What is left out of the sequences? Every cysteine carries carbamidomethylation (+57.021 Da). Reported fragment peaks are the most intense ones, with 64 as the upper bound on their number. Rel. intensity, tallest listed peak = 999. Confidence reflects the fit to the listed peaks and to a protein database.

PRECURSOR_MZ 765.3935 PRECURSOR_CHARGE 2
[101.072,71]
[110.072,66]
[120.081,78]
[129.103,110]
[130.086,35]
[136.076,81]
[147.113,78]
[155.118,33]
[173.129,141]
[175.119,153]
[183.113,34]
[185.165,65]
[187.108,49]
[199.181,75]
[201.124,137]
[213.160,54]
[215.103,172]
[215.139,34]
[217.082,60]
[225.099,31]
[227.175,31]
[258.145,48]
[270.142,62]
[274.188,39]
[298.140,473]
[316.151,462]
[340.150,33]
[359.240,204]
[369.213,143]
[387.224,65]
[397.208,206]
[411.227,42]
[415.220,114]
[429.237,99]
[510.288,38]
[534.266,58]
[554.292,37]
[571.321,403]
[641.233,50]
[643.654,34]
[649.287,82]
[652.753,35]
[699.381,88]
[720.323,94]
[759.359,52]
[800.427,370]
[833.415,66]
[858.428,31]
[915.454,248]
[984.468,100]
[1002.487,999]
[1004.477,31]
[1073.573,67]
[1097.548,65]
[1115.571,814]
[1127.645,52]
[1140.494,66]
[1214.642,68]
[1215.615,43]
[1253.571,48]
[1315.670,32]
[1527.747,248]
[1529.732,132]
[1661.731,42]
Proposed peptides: {"VDTVLSDTQPDALR": "99%"}
PTMs: none
Chemical formula: C64H108N18O25
Theoretical neutral mass: 1528.7733 Da
Precursor error: -0.6 ppm
Bond coverage: 10 of 13
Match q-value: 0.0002
Protein match: Vacuolar sorting-associated protein-like, putative (Tb11.01.1770, Q383S8)
Protein positions: 165-178
Neutral mass: 1528.772 Da
Order not fixed by the main ion series: V1-D2, P10-D11, A12-L13
What each peak is: {"Imm-Q": 101.072, "int(TV-CO)": 173.129, "y1": 175.119, "int(TV-H2O)": 183.113, "int(VL-CO)": 185.165, "a2": 187.108, "int(TV)": 201.124, "int(VL)": 213.160, "b2": 215.103, "int(DT)": 217.082, "b3-H2O": 298.140, "b3": 316.151, "y3": 359.240, "a4": 387.224, "b4-H2O": 397.208, "b4": 415.220, "int(DTVL)": 429.237, "b5-H2O": 510.288, "y5-NH3": 554.292, "y5": 571.321, "y6": 699.381, "y7": 800.427, "y8": 915.454, "y9-H2O": 984.468, "y9": 1002.487, "y10": 1115.571, "y11": 1214.642}

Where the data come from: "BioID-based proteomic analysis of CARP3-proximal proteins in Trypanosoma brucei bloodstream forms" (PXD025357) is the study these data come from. The material is from Trypanosoma brucei. Sample conditions: material: cells; time: bloodstream form. The sample was digested using trypsin. The instrument was Q Exactive. The peak lists were processed by MaxQuant, which moves fragments of known charge to their 1+ m/z.